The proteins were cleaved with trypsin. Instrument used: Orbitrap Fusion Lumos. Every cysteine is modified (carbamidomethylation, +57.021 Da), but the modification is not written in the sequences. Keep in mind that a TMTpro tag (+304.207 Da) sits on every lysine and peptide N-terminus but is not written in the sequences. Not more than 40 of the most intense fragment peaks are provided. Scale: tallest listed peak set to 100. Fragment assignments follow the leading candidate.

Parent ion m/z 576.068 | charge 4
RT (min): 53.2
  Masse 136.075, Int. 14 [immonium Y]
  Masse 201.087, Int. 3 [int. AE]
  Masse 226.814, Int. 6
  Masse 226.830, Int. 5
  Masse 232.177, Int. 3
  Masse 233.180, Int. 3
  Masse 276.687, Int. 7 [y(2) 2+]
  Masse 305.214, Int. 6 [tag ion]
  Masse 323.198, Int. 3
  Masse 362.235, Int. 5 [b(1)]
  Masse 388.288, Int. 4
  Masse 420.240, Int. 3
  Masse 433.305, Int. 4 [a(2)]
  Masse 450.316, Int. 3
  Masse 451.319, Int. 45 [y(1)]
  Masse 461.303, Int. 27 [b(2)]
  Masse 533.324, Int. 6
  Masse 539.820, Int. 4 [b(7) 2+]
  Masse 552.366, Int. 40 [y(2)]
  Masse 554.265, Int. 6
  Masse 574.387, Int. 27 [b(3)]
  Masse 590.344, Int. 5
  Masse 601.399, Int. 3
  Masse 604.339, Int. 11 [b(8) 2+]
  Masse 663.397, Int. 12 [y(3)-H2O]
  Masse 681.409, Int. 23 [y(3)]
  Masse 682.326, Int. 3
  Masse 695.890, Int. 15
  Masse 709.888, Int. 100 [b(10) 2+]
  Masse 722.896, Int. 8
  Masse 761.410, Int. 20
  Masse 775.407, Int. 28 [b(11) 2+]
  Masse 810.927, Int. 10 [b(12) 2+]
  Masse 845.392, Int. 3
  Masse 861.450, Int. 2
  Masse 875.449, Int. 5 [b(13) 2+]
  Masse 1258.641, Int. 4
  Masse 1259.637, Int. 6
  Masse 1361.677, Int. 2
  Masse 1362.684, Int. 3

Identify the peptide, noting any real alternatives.
#1 GVIYQGREPNMAETK | 0.99

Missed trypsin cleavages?
The count is 1, after R7.

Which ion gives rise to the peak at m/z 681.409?
Peak m/z 681.409 -> y(3): the last 3 residues (ETK), charge 1+.